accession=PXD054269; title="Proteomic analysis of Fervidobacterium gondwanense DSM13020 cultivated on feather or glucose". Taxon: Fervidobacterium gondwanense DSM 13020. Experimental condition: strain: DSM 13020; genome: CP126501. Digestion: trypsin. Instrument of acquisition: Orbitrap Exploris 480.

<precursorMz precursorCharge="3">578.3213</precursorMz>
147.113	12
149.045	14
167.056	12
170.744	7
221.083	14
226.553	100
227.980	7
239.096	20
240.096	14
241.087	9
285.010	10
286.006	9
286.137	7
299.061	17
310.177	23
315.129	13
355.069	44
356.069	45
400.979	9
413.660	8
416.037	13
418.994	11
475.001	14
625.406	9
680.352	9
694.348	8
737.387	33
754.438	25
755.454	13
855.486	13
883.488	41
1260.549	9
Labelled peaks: y1 147.113, y2 310.177, y7 737.387, b5 625.406, b6 754.438, b7 883.488, GDAA internal 315.129
Sequence: LLRIEEELGDAAIYK
Match confidence: 99%
Formula: C78H129N19O25
Calculated mass: 1731.9407 Da
Explained intensity: 26%
Bond coverage: 6 of 14
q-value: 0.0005
Protein match: Enolase (eno, A0A1M7RZQ5)
Position in protein: 407-421
Organism: Fervidobacterium gondwanense
Precursor neutral mass: 1731.942 Da